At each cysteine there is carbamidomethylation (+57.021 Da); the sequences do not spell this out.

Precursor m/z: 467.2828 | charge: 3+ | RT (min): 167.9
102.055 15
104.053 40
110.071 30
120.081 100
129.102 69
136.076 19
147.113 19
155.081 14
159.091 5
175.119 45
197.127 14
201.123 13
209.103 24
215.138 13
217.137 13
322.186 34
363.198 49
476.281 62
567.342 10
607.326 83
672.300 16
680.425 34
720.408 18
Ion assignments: [(175.119, "y1"), (363.198, "y3"), (476.281, "y4"), (607.326, "y5"), (720.408, "y6"), (567.342, "b5"), (680.425, "b6"), (197.127, "int. IT-H2O"), (215.138, "int. IT"), (104.053, "immonium M")]
Candidate peptides:
#1 LKDLPIIMITSR (firm)
Molecular formula: C63H114N16O17S
Theoretical neutral mass: 1398.8269 Da
Mass error: -0.2 ppm
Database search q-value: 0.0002
Precursor neutral mass: 1398.827 Da
Residues the ladder does not order: L1-P5, T10-S11

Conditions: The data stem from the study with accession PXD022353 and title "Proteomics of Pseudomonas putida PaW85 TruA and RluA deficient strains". Sample: Pseudomonas putida KT2440. The protease here was trypsin. These spectra were measured on LTQ Orbitrap XL.